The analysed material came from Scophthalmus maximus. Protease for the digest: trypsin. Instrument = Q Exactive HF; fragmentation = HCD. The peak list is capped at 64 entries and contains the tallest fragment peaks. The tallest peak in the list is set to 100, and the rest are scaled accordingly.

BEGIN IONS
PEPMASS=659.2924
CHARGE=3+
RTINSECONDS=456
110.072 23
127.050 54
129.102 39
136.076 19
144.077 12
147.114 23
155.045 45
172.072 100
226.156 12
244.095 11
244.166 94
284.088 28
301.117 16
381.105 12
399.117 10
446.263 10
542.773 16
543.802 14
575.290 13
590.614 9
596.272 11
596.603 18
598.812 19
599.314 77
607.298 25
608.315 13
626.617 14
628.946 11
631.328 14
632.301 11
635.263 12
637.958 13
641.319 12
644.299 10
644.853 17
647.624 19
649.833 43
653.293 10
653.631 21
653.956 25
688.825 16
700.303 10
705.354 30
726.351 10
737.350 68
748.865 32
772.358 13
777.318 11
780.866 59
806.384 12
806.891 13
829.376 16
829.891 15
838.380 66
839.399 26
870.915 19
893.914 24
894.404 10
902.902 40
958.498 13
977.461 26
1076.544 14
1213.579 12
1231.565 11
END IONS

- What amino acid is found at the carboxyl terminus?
  Lysine (K)

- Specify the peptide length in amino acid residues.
  Number of residues: 17.

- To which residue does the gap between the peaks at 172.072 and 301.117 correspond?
  Subtraction gives 129.045, which matches the residue mass of glutamate (E) (129.043).

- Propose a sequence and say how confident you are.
  1. GNEDSPYHVNHTM(+15.99)AYPK (0.99)

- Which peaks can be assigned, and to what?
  [(110.072, "imm. H"), (129.102, "y1-H2O"), (136.076, "imm. Y"), (144.077, "a2"), (147.114, "y1"), (155.045, "b2-NH3"), (172.072, "b2"), (226.156, "y2-H2O"), (244.095, "int(NE)"), (244.166, "y2"), (284.088, "b3-NH3"), (301.117, "b3"), (399.117, "b4-NH3"), (607.298, "y10++"), (637.958, "precursor-CH4SO+++"), (653.293, "precursor-H2O+++"), (653.631, "precursor-H2O+++ iso1"), (688.825, "y11++"), (705.354, "y12-CH4SO++"), (726.351, "y6"), (737.350, "y12++"), (748.865, "y13-CH4SO++"), (772.358, "y13-NH3++"), (780.866, "y13++"), (806.384, "y14-CH4SO++"), (806.891, "y14-CH4SO++ iso1"), (829.376, "y14-H2O++"), (838.380, "y14++"), (902.902, "y15++"), (977.461, "y8"), (1213.579, "y10")]